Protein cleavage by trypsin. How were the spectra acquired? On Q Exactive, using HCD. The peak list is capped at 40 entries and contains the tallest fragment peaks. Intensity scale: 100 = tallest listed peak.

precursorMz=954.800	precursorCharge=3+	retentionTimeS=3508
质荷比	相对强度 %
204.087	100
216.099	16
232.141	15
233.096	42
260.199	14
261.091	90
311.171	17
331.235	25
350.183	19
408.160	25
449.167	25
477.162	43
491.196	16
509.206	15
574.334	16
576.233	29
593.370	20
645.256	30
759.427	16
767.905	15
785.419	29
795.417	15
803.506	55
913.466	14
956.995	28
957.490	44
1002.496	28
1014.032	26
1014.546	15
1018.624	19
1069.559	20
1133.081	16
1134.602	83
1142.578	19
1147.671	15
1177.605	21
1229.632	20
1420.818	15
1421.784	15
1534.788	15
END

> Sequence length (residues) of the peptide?
A total of 25 residues.

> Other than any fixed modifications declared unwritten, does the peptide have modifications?
None.

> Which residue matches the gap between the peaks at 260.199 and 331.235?
Subtraction gives 71.036, which matches the residue mass of alanine (A) (71.037).

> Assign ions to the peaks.
y2: 260.20
y3: 331.24
y5: 593.37
y7: 803.51
y9: 1018.62
y10: 1147.67
y10++: 574.33
y14: 1534.79
y14++: 767.91
y16++: 913.47
y17++: 957.00
y21++: 1177.61
b2: 261.09
b3: 408.16
b4: 509.21
y20-H2O++: 1133.08
b4-H2O: 491.20
a2: 233.10
internal-SQ: 216.10
y17++ isotope: 957.49

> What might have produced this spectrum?
MEFTAEQLSQYNGTDESKPIYVAIK
Match probability: 99%

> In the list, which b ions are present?
b2, b3 and b4.